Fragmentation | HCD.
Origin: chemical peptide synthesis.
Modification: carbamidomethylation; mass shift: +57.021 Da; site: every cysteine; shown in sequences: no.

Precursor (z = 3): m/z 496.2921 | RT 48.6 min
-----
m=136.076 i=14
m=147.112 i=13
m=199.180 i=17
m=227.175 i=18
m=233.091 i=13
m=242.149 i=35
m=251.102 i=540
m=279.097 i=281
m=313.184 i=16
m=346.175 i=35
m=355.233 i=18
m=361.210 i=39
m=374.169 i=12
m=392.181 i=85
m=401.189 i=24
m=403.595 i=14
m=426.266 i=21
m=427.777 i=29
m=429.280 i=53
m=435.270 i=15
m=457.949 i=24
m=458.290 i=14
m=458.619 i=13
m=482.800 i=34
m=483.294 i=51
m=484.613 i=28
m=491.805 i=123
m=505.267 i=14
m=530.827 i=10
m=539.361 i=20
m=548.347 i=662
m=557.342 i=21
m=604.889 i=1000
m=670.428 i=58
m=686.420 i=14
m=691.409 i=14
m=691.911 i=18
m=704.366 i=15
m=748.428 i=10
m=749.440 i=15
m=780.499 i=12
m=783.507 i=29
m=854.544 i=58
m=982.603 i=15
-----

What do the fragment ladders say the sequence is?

Precursor: m/z 496.2921; charge: 3+; neutral mass: 1485.854 Da.

y series from the C-terminal end, starting value H2O + H+ (19.018):
y1 147.112: +128.094 = K
y? 429.280: +282.168 = an unread stretch
y? 557.342: +128.062 = Q
y? 670.428: +113.086 = L/I
y? 783.507: +113.079 = L/I
y? 854.544: +71.037 = A
y? 982.603: +128.059 = Q
The whole peptide (MH+) lies 504.26 above the last y ion, matching an unread stretch

Start at 1.007 (a proton) and follow the b series from the N-terminus:
b2 279.097: +278.090 = a gap that may be D + Y, or F + M, or M + M(+15.99) (this step gives no order)
b3 392.181: +113.084 = L/I
b4 505.267: +113.086 = L/I
b6 704.366: +199.099 = a gap that may be A + Q (this step gives no order)

These steps get as far as [278.090]LLQALLQ[282.168]K, leaving the gaps open. I and L are not distinguished.

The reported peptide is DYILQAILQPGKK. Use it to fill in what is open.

278.090 Da is DY, whose residues add up to 278.090.
282.168 Da is PGK, whose residues add up to 282.169.
Total: 1485.856 Da calculated, 1485.854 Da from the precursor.

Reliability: high, 99%
Peak annotations: 136.076 is Y immonium, 147.112 is y1, 199.180 is int(IL-CO), 227.175 is int(IL), 242.149 is int(LQ), 251.102 is a2, 279.097 is b2, 313.184 is int(LQA), 355.233 is int(ILQ), 374.169 is b3-H2O, 392.181 is b3, 403.595 is y11(3+), 427.777 is y8(2+), 429.280 is y4, 457.949 is y12(3+), 483.294 is y9-NH3(2+), 491.805 is y9(2+), 505.267 is b4, 548.347 is y10(2+), 557.342 is y5, 604.889 is y11(2+), 670.428 is y6, 686.420 is y12(2+), 704.366 is b6, 783.507 is y7, 854.544 is y8, 982.603 is y9